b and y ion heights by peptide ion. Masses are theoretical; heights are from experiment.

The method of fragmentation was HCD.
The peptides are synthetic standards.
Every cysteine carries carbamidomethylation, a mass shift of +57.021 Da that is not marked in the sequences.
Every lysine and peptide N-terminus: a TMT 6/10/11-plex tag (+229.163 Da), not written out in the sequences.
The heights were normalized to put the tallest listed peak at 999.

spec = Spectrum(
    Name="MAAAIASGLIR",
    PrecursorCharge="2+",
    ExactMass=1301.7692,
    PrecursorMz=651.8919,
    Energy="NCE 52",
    peak_mz=[175.12,273.17,288.20,361.21,401.29,432.25,458.31,503.28,545.34,574.32,616.38,687.41,729.46,758.44,800.50,845.48,871.54,902.50,942.57],
    i=[879,50,90,599,20,529,60,779,40,999,40,250,20,90,20,40,20,20,20],
    ann=["y1","y5++","y2","b1","y3","b2","y4","b3","y5","b4","y6","b5","y7","b6","y8","b7","y9","b8","y10"]
)

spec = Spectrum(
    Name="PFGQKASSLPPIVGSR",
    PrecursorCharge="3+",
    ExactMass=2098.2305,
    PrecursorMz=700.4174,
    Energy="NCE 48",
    peak_mz=[175.12,262.15,319.17,327.22,363.22,418.24,474.29,508.82,531.31,544.34,587.85,628.38,631.37,659.37,687.91,725.43,838.51,925.55,1083.62],
    i=[999,120,320,60,50,290,250,350,270,230,310,360,879,220,210,719,80,80,90],
    ann=["y1","y2","y3","b1","y7++","y4","b2","b5++","b3","b6++","b7++","y6","b8++","b4","b9++","y7","y8","y9","y11"]
)

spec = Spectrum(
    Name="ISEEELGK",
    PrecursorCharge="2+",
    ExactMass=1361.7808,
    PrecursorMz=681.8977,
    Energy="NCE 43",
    peak_mz=[343.25,376.28,430.29,433.30,546.38,559.33,675.42,688.37,804.47,817.41,930.50,933.51,987.52,1020.54],
    i=[999,519,410,909,460,390,210,430,130,559,120,60,60,200],
    ann=["b1","y1","b2","y2","y3","b3","y4","b4","y5","b5","b6","y6","b7","y7"]
)

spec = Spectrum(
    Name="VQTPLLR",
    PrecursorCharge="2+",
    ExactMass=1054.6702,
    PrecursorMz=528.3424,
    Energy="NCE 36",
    peak_mz=[175.12,288.20,329.24,401.29,457.30,498.34],
    i=[999,70,310,20,420,200],
    ann=["y1","y2","b1","y3","b2","y4"]
)

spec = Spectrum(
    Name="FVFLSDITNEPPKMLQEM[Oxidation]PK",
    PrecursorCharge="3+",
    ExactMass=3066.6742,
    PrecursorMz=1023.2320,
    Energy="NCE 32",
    peak_mz=[376.28,377.24,473.33,476.31,620.36,623.38,736.46,823.49,836.98,938.52,958.52,974.05,1039.57,1051.60,1065.59,1096.12,1121.59,1152.65,1160.14,1166.62,1266.69,1296.69,1395.74],
    i=[125,375,500,375,62,312,312,125,999,437,62,125,125,125,125,125,62,125,62,125,187,62,312],
    ann=["y1","b1","y2","b2","y3","b3","b4","b5","y10++","b6","y12++","b13++","b14++","b7","y14++","b15++","y7","b8","b16++","y16++","b9","y18++","b10"]
)

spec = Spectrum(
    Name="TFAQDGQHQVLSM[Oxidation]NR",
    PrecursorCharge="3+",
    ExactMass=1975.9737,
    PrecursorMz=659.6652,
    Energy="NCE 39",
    peak_mz=[175.12,289.16,331.22,436.20,478.29,500.75,523.23,549.32,557.78,593.29,621.81,636.31,677.38,727.88,735.38,771.40,792.41,849.43,863.44,977.49,1000.50,1114.55,1428.66],
    i=[356,149,368,46,586,287,276,666,758,80,999,390,402,92,413,23,999,425,310,838,69,34,11],
    ann=["y1","y2","b1","y3","b2","y8++","y4","b3","b8++","y10++","b9++","y5","b4","b11++","y6","b12++","b5","b6","y7","b7","y8","b8","y12"]
)

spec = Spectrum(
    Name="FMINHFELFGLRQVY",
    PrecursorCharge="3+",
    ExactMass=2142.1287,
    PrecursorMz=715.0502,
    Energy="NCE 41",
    peak_mz=[182.08,377.24,436.74,508.28,510.27,565.31,574.79,621.36,631.33,678.39,735.41,872.47,882.48,995.57,1124.61,1271.68],
    i=[40,200,250,400,70,30,120,320,20,20,999,50,150,140,150,60],
    ann=["y1","b1","b5++","b2","b6++","y4","b7++","b3","b8++","y5","y6","b5","y7","y8","y9","y10"]
)

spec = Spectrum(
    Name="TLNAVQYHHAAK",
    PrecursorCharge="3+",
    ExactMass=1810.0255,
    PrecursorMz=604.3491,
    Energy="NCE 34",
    peak_mz=[328.21,331.22,376.28,396.74,444.30,447.31,478.27,518.35,542.30,558.34,578.82,591.83,627.35,629.38,647.35,655.41,682.87,718.39,728.45,740.91,792.47,856.51,955.53,1019.57,1083.59,1156.63],
    i=[539,60,230,220,40,599,40,999,30,100,290,30,30,350,220,769,140,50,290,70,130,559,40,440,20,150],
    ann=["y4++","b1","y1","y5++","b2","y2","y6++","y3","y7++","b3","b8++","y8++","y9++","b4","b9++","y4","b10++","b11++","b5","y11++","y5","b6","y6","b7","y7","b8"]
)

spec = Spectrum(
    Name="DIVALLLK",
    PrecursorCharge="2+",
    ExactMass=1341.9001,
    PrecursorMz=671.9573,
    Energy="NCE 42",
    peak_mz=[345.20,376.28,458.28,489.36,557.35,602.44,628.39,715.53,741.47,786.57,854.55,885.63,967.64,998.72],
    i=[999,599,659,390,569,280,789,160,639,210,280,100,70,80],
    ann=["b1","y1","b2","y2","b3","y3","b4","y4","b5","y5","b6","y6","b7","y7"]
)

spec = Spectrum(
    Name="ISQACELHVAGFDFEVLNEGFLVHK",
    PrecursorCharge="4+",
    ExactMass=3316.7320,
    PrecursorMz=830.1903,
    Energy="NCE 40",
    peak_mz=[257.17,306.71,343.25,363.25,376.28,430.29,513.33,558.34,584.80,612.40,629.38,634.34,669.86,698.37,717.39,725.49,771.90,789.41,829.41,872.56,902.95,918.46,929.58,967.47,1017.00,1031.54,1058.62,1168.60,1172.66,1267.67,1285.75],
    i=[240,50,220,30,899,70,999,150,509,380,210,230,200,140,80,200,60,140,440,70,150,649,200,350,100,649,80,130,100,40,70],
    ann=["y2++","y3++","b1","y4++","y1","b2","y2","b3","b8++","y3","b4","b9++","b10++","b11++","y17+++","y4","b12++","b5","b13++","y5","b14++","b6","y6","b15++","b16++","b7","y7","b8","y8","b9","y9"]
)